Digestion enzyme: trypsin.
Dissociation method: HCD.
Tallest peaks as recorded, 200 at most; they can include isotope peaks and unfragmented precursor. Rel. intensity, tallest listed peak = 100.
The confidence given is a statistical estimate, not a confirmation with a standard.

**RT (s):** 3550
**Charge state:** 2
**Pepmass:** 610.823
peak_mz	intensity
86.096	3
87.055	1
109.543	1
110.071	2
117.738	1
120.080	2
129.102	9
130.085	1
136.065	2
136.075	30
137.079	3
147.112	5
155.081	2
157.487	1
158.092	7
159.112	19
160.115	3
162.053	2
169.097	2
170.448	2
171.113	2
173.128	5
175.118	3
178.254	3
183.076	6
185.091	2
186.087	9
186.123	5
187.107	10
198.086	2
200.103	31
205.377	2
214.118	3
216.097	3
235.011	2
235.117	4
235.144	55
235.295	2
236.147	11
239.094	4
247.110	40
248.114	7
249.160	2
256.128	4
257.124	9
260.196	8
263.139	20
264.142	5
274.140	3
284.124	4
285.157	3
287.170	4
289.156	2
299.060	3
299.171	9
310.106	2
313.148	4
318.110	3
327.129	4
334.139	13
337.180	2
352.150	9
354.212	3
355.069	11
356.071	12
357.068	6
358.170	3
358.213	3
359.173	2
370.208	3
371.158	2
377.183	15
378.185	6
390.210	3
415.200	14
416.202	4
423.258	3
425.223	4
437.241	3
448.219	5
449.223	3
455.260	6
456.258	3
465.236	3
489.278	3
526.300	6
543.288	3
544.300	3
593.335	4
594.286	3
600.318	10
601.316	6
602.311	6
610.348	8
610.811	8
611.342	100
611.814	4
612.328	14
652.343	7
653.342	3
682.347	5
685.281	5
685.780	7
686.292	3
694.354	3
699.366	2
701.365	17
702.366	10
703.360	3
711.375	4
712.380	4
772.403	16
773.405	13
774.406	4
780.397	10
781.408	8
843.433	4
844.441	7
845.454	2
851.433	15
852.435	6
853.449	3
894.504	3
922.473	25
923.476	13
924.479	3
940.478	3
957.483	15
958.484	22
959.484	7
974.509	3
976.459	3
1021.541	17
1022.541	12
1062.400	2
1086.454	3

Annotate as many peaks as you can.
175.12: y1 +R
390.21: y3 +NT
489.28: y4 +V
652.34: y5 +Y
780.40: y6 +Q
851.43: y7 +A
922.47: y8 +A
1021.54: y9 +V
200.10: b2 +AQ
299.17: b3 +V
370.21: b4 +A
158.09: y1-NH3
183.08: b2-NH3
602.31: prec-NH3^2
377.18: int YVN
87.06: imm N
136.08: imm Y
137.08: imm Y 13C
378.19: int YVN 13C
653.34: y5 13C
852.44: y7 13C
923.48: y8 13C
924.48: y8 13C2
1022.54: y9 13C

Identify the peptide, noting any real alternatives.
AQVAAQYVNTR 99%

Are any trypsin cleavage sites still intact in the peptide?
No missed sites.

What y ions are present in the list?
y1, y3, y4, y5, y6, y7, y8 and y9.

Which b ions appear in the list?
b2, b3 and b4.

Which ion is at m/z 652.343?
What appears at m/z 652.343 is y5, namely the last 5 residues (YVNTR), charge 1+.